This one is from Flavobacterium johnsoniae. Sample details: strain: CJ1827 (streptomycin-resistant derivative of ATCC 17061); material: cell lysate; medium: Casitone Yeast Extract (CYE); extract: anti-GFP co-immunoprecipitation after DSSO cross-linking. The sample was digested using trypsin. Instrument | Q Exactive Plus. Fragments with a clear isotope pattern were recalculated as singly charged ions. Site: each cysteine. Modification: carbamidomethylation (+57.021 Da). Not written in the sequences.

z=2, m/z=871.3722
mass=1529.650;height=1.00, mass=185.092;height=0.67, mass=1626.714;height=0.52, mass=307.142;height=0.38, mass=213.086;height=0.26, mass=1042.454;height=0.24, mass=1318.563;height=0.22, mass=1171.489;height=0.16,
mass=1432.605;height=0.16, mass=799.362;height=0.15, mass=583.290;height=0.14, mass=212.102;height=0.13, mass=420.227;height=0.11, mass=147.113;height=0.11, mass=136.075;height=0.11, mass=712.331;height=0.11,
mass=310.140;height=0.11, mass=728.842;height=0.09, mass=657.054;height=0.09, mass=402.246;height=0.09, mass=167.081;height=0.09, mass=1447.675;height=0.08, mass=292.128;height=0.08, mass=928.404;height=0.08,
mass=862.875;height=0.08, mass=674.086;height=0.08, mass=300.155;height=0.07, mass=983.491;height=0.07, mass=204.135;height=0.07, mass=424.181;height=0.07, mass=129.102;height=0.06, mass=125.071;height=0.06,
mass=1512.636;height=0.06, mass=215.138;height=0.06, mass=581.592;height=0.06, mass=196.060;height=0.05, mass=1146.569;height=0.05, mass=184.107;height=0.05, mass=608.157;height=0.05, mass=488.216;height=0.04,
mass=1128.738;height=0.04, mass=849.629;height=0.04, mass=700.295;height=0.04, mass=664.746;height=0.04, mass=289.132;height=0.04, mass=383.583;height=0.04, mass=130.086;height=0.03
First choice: DPPNFENESEYLCK (0.99)
Modifications: only the fixed ones | Chemical formula: C75H108N18O28S | Explained intensity: 80% | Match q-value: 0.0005 | Protein: T9SS type B sorting domain-containing protein (Fjoh_4934, A5FA40) | Residues: 548-561 | Species: Flavobacterium johnsoniae | Residues the ladder does not order: none
Marked peaks: 147.113 (y1 +K); 307.142 (y2 +C); 420.227 (y3 +L); 583.290 (y4 +Y); 712.331 (y5 +E); 799.362 (y6 +S); 928.404 (y7 +E); 1042.454 (y8 +N); 1171.489 (y9 +E); 1318.563 (y10 +F); 1432.605 (y11 +N); 1529.650 (y12 +P); 1626.714 (y13 +P); 213.086 (b2 +DP); 310.140 (b3 +P); 424.181 (b4 +N); 700.295 (b6 +FE); 129.102 (y1-H2O); 130.086 (y1-NH3); 289.132 (y2-H2O); 1512.636 (y12-NH3); 292.128 (b3-H2O); 185.092 (a2); 184.107 (int. PN-CO); 212.102 (int. PN); 488.216 (int. PNFE); 136.075 (imm. Y)